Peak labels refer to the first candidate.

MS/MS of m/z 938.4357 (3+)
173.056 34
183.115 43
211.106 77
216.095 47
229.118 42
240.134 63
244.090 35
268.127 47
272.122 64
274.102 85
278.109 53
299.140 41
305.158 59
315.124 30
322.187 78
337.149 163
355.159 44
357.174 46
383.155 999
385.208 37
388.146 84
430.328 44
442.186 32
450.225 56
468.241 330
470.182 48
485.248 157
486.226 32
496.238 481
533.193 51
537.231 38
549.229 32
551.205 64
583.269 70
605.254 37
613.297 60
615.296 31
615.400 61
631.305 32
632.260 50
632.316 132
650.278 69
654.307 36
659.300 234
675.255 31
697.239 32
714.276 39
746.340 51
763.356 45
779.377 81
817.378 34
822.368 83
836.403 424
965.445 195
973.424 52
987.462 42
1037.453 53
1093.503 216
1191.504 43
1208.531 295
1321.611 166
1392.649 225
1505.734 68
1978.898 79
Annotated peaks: y2 (322.187); y3 (485.248); y4 (632.316); y5 (779.377); y6 (836.403); y7 (965.445); y8 (1093.503); y9 (1208.531); y10 (1321.611); y11 (1392.649); y12 (1505.734); b2 (211.106); b3 (268.127); b4 (383.155); b5 (496.238); b6 (659.300); b7 (822.368); b9 (1037.453); y2-NH3 (305.158); y4-NH3 (615.296); y17-H2O++ (987.462); a2 (183.115); a3 (240.134); a4 (355.159); a5 (468.241); a6 (631.305); internal GD (173.056); internal NT (216.095); internal DL (229.118); internal DQ (244.090); internal VGD (272.122); internal TGD (274.102); internal LDQ (357.174); internal VGDL (385.208); internal NTGD (388.146)
Best hit: [Gln->pyro-Glu]-QVGDLYYNTGDVLALDQEGFFYFR, high, 99%
Formula: C132H181N29O40; Precursor error: -6.0 ppm; Intensity explained: 78%; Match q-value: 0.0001; Neutral mass: 2812.285 Da

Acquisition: The origin of the sample is Rattus norvegicus. Liver tissue homogenized and lyophilized; bile after 6 h perfusion; FASP digestion and desalting; nanoHPLC (UltiMate 3000) coupled to ESI-QTOF Impact II; ProteinScape label-free quantification, emPAI for bile. The sample: strain: Sprague-Dawley; material: liver tissue. Digest: trypsin. Note that the instrument was impact II.